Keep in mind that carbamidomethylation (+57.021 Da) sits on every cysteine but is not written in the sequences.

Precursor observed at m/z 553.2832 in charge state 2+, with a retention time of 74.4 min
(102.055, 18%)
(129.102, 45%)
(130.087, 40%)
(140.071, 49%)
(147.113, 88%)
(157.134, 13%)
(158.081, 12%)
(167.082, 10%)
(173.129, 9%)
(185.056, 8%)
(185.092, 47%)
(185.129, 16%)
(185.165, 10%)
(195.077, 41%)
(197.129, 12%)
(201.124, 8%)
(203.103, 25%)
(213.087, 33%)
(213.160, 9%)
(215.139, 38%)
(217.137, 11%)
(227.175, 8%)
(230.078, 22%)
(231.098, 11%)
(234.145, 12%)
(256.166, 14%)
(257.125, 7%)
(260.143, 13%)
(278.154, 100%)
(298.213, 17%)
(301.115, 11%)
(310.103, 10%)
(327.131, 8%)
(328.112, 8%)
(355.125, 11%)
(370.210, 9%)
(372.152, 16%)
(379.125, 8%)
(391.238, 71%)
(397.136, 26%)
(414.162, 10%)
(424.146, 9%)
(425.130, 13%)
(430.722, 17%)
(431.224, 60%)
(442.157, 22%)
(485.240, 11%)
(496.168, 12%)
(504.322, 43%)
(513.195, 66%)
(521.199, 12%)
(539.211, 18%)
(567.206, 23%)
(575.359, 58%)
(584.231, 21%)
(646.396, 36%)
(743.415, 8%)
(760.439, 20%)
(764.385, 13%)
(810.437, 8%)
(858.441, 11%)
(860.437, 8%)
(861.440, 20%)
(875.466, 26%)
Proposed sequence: ETDNAAIIMK
Certainty: favoured, 70%
Also possible: ETN(+0.98)NAAIIMK (outside chance, 20%)
Another sequence also explains some of the peaks.
Explained peaks, assuming the first: y1 147.113; y2 278.154; y3 391.238; y4 504.322; y5 575.359; y6 646.396; y7 760.439; y8 875.466; b2 231.098; y1-H2O 129.102; y1-NH3 130.087; y2-H2O 260.143; y7-NH3 743.415; y8-NH3 858.441; b2-H2O 213.087; b3-H2O 328.112; b4-H2O 442.157; b5-H2O 513.195; b6-H2O 584.231; a1 102.055; a2 203.103; AI-CO internal 157.134; AI internal 185.129; II internal 227.175; DN internal 230.078; AAI internal 256.166; NAA internal 257.125; AII internal 298.213; DNA internal 301.115; NAAI internal 370.210; DNAA internal 372.152

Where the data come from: Sampled organism(s): Homo sapiens. Sample conditions: material: colorectal tissue, microdissected cells (FFPE); clinical group: adenoma. The sample was digested using trypsin. Fragmentation used: HCD.